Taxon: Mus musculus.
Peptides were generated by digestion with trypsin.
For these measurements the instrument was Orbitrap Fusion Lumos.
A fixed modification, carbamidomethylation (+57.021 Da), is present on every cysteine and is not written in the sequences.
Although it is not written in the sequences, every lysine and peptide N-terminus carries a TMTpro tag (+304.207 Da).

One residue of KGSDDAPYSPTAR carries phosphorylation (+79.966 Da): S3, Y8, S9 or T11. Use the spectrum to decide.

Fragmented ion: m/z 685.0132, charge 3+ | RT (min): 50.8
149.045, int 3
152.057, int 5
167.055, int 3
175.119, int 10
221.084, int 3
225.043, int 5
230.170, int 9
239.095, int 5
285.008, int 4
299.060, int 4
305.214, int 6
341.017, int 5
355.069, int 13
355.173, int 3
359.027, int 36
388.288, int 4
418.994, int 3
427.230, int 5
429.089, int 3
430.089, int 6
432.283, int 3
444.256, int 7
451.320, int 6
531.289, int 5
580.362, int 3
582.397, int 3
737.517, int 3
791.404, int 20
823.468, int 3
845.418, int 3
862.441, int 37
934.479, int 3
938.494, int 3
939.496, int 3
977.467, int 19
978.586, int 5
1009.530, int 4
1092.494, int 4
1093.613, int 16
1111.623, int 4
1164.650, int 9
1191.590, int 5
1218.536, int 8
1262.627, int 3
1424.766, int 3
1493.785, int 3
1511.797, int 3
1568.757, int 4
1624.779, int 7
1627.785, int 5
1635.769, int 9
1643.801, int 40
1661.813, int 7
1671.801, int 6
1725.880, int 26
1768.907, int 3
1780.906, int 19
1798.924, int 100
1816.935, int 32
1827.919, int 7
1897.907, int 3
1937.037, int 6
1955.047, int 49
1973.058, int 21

Compatible with y7 at 791.404, y8 at 862.441 and y9 at 977.467: S3. Not compatible: Y8. It is S3, and not S9, that fits y7 at 791.404, y8 at 862.441 and y9 at 977.467. Putting the modification on S3 matches y7 at 791.404, y8 at 862.441 and y9 at 977.467; putting it on T11 does not. Assigned site S3: KGS(+79.97)DDAPYSPTAR.

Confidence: 0.99
Ions assigned: y1 at 175.119 | intact tag at 305.214 | y4-17 at 427.230 | b3-98^2 at 432.283 | y4 at 444.256 | y5 at 531.289 | b1 at 737.517 | y7 at 791.404 | y8-17 at 845.418 | y8 at 862.441 | y9 at 977.467 | b4-98 at 978.586 | y10 at 1092.494 | b5-98 at 1093.613 | b6-98 at 1164.650 | b5 at 1191.590 | y12-98 at 1218.536 | b6 at 1262.627 | b8-98 at 1424.766 | b9-98 at 1511.797